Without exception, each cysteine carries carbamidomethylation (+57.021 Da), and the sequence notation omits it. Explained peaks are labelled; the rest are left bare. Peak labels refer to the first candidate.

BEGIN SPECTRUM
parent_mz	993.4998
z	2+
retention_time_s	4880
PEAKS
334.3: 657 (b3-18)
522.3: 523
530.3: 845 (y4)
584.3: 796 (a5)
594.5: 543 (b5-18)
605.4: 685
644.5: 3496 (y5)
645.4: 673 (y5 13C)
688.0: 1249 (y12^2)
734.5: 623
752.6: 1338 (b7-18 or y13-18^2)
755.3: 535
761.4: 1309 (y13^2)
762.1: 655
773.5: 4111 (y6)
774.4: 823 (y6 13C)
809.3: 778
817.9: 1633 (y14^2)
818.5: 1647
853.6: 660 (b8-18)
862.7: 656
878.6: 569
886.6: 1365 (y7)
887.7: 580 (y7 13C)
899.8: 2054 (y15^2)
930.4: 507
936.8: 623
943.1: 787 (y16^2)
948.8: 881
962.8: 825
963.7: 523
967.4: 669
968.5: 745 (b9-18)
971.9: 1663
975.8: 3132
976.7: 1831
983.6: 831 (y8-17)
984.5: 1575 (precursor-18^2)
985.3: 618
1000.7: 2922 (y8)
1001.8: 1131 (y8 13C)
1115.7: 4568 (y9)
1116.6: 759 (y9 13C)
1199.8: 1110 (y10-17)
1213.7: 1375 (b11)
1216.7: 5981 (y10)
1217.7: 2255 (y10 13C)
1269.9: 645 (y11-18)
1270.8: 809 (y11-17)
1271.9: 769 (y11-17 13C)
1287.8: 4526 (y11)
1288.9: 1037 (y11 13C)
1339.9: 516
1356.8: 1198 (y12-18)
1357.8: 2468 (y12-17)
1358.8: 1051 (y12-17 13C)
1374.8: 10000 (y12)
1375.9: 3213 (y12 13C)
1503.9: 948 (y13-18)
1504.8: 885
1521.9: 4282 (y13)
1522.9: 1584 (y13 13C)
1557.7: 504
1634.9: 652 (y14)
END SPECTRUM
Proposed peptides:
#1 TSYLFSATDNIENNIKR (0.99)
Share of listed intensity explained: 80%; Bond coverage: 13 of 16; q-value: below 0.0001; Protein: Peptidase M16 family protein (NWMN_1188, A0A0H3K8A8); Protein positions: 101-117; Observed mass: 1984.985 Da; Order not fixed by the main ion series: N14-R17

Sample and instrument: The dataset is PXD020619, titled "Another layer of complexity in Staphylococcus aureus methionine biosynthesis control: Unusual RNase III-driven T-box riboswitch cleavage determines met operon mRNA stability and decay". The specimen is from Staphylococcus aureus subsp. aureus str. Newman. The sample: strain: Newman; material: cells; medium: chemically defined medium without methionine; treatment: methionine addition after methionine deprivation; dose: 10 mM methionine; time: 240 min after methionine addition; method: Orbitrap Elite, label-free. Digestion enzyme: trypsin. Method used for fragmentation: CID. MS2 resolution: low (0.5 m/z tolerance).